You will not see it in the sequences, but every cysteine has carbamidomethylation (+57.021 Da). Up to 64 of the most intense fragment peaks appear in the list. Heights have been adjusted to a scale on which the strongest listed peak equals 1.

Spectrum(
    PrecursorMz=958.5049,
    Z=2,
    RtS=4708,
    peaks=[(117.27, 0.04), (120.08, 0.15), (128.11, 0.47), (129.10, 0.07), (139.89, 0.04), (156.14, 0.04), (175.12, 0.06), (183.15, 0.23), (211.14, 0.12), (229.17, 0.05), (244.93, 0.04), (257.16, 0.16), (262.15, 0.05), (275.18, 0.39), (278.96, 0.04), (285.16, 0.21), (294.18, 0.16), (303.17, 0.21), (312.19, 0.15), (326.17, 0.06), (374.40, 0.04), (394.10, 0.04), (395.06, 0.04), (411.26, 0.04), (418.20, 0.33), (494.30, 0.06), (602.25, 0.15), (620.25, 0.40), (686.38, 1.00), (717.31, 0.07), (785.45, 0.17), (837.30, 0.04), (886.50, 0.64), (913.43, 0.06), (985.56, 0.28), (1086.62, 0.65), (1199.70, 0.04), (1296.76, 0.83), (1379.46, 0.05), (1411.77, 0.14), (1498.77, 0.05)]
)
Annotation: 175.12 y1 +R, 262.15 y2 +S, 686.38 y6, 785.45 y7 +V, 886.50 y8 +T, 985.56 y9 +V, 1086.62 y10 +T, 1199.70 y11 +I, 1296.76 y12 +P, 1411.77 y13 +D, 303.17 b2 +[Acetyl]-LF, 418.20 b3 +D, 620.25 b5 +SD, 717.31 b6 +P, 285.16 b2-H2O, 602.25 b5-H2O, 913.43 b8-H2O, 128.11 a1, 275.18 a2, 183.15 int. PI-CO, 211.14 int. PI, 294.18 int. PIT-H2O, 312.19 int. PIT, 326.17 int. DPI, 411.26 int. PITV, 120.08 imm F
Putative IDs:
- [Acetyl]-LFDSDPITVTVPVEVSR: fairly confident
Modifications: acetylation on the N-terminus
Calculated mass: 1914.9939 Da
Precursor error: +0.7 ppm
Protein match: Clusterin (CLU, P10909)
Location: 409-425

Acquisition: Sample origin: Homo sapiens. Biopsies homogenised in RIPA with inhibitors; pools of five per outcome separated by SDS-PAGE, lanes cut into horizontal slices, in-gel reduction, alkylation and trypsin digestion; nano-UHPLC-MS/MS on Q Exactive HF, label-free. Experimental condition: run type: fraction series; material: kidney cortex biopsy, pooled; fraction: gel slice 16. Digestion enzyme: trypsin. Acquired on Q Exactive HF.